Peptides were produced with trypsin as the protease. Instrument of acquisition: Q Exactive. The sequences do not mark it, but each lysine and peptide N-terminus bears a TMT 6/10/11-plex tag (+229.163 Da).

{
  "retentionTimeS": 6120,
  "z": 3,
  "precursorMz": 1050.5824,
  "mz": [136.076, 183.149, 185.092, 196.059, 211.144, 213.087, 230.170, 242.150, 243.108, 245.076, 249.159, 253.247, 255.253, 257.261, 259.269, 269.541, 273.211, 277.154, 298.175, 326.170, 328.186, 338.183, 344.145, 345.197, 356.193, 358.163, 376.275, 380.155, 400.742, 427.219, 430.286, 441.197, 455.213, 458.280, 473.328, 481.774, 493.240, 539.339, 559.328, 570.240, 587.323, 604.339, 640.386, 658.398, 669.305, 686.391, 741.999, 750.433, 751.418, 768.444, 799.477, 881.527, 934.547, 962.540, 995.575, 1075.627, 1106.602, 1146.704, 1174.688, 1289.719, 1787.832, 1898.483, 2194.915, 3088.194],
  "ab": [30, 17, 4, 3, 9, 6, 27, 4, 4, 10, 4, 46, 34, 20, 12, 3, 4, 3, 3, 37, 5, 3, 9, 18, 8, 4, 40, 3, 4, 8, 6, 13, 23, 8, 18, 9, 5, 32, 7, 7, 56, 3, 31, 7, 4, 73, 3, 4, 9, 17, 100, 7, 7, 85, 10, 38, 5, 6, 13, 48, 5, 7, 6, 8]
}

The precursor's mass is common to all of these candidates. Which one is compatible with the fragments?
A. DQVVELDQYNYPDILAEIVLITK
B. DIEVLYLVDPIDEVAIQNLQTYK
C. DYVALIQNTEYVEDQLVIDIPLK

Answer: B
Ion types: b and y; matched: 3 for A, 15 for B and 2 for C.

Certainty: 0.99
Annotated peaks:
y1	376.275
y2	539.339
y3	640.386
y4	768.444
y5	881.527
y6	995.575
b1	345.197
b2	458.280
b3	587.323
b4	686.391
b5	799.477
b6	962.540
b7	1075.627
b8	1174.688
b9	1289.719
y4-H2O	750.433
y4-NH3	751.418
y7-NH3	1106.602
a2	430.286
a3	559.328
a4	658.398
a6	934.547
int PI-CO	183.149
int DP-CO	185.092
int PI	211.144
int DP	213.087
int IQ	242.150
int QN	243.108
int DE	245.076
int LY-CO	249.159
int LY	277.154
int DPI	326.170
int LVD	328.186
int DEV	344.145
int IQN	356.193
int IDE	358.163
int DPID	441.197
int PIDE	455.213
immonium Y	136.076
intact tag	230.170